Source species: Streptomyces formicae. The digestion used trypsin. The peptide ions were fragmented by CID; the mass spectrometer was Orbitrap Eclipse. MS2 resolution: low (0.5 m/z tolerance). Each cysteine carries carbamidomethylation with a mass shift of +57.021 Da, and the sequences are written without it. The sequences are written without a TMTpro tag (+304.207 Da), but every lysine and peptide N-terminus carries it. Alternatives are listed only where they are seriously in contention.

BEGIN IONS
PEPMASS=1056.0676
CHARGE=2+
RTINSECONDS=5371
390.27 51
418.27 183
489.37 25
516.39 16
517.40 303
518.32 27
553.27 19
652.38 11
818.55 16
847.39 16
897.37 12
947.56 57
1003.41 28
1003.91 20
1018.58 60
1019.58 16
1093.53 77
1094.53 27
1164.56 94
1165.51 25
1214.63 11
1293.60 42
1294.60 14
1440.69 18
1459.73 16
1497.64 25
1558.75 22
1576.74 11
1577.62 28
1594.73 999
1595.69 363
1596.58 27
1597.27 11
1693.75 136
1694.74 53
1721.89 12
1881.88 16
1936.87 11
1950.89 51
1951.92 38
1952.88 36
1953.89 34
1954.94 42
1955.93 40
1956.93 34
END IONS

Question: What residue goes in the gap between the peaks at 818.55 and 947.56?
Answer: The gap equals 129.01 and corresponds to glutamate (E), which has a residue mass of 129.04.

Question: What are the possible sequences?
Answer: LVPGFEAPVNMVYSQR
ID confidence: 0.99

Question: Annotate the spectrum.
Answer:
- b1, 418.27
- a2, 489.37
- b2, 517.40
- b2 13C, 518.32
- y4, 553.27
- y5, 652.38
- b5, 818.55
- y7, 897.37
- b6, 947.56
- b7, 1018.58
- b7 13C, 1019.58
- y9, 1093.53
- y9 13C, 1094.53
- y10, 1164.56
- y10 13C, 1165.51
- b9, 1214.63
- y11, 1293.60
- y11 13C, 1294.60
- y12, 1440.69
- b11, 1459.73
- y13, 1497.64
- b12, 1558.75
- y14-H2O, 1576.74
- y14-NH3, 1577.62
- y14, 1594.73
- y14 13C, 1595.69
- y15, 1693.75
- y15 13C, 1694.74
- b13, 1721.89

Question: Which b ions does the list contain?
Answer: b1, b2, b5, b6, b7, b9, b11, b12 and b13.

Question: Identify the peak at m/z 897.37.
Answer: What appears at m/z 897.37 is y7, namely the last 7 residues (NMVYSQR), charge 1+.

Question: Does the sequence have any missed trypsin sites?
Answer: No.

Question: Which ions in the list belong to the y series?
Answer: y4, y5, y7, y9, y10, y11, y12, y13, y14 and y15.